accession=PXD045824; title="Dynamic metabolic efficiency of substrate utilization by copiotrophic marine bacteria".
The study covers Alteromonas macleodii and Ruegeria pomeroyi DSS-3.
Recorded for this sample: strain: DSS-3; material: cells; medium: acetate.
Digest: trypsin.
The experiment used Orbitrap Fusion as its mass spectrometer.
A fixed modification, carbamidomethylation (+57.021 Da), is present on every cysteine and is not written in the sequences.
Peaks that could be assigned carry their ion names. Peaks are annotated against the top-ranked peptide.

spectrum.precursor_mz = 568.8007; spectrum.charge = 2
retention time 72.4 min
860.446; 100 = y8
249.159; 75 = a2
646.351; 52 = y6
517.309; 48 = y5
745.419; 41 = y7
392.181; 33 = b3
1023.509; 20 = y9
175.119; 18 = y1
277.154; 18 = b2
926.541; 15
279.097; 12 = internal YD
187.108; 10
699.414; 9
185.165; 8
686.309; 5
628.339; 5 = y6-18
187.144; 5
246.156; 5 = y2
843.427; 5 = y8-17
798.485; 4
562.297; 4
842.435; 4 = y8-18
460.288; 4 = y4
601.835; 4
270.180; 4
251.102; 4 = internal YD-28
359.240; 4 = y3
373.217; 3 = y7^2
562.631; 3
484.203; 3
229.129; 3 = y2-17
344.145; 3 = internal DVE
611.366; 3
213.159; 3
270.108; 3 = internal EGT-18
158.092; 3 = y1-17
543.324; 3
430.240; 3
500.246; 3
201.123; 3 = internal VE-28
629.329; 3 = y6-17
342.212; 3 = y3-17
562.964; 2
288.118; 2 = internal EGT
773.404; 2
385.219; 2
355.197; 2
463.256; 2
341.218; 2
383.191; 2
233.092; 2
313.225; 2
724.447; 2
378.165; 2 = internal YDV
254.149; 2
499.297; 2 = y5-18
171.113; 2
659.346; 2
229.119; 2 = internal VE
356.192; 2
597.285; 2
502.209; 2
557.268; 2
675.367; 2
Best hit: LYDVEGTIAR - 99%
Chemical formula: C50H81N13O17
Calculated monoisotopic mass: 1135.5873 Da
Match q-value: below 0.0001
Protein: Aminotransferase family protein (SPO1370, Q5LTP3)
Protein positions: 357-366
Observed mass: 1135.587 Da
Stretches of unproven order: none
Likely also present: RIDDGEFQLVRPTR (3+, m/z 567.97): 385.219 b3 | 500.246 b4 | 557.268 b5 | 686.309 b6